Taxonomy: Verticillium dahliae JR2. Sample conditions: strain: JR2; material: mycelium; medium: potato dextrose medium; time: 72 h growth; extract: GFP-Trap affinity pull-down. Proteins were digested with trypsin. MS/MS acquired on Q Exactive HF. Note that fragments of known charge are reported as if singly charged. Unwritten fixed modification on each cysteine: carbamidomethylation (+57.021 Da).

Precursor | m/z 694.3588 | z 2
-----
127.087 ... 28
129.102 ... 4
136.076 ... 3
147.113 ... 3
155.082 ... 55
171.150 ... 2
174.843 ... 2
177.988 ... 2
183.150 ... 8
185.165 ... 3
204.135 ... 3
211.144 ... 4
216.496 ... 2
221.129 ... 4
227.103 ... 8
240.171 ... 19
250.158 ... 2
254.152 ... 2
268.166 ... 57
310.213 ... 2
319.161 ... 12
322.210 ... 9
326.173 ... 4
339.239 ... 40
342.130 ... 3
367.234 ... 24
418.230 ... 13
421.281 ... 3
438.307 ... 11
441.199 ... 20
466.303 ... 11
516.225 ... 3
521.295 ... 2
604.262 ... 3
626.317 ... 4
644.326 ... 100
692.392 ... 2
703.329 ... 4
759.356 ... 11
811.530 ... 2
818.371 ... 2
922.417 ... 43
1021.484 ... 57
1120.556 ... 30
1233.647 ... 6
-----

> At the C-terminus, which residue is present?
Lysine, i.e. K.

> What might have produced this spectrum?
GPLVVYDPEVDGK, confident

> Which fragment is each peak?
644.326 is y6 | 268.166 is b3 | 1021.484 is y9 | 155.082 is b2 | 922.417 is y8 | 339.239 is a4 | 1120.556 is y10 | 127.087 is a2 | 367.234 is b4 | 441.199 is int DPEV | 240.171 is a3 | 418.230 is y4 | 319.161 is y3 | 466.303 is b5 | 759.356 is y7 | 438.307 is a5 | 227.103 is int PE | 183.150 is int PL-CO | 1233.647 is y11 | 626.317 is y6-H2O | 326.173 is int PEV | 129.102 is y1-H2O | 211.144 is int PL | 204.135 is y2 | 136.076 is immonium Y | 342.130 is int DPE | 147.113 is y1 | 310.213 is int PLV | 250.158 is b3-H2O

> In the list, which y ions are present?
y1, y2, y3, y4, y6, y7, y8, y9, y10 and y11.

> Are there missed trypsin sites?
None present.

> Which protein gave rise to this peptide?
Large ribosomal subunit protein uL4 C-terminal domain-containing protein (BJF96_g1347, A0AA44WRC8), residues 1127 to 1139; number of other genes with the same peptide: 1.

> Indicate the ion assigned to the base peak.
m/z 644.326 is labelled y6, which refers to the last 6 residues (PEVDGK), charge 1+.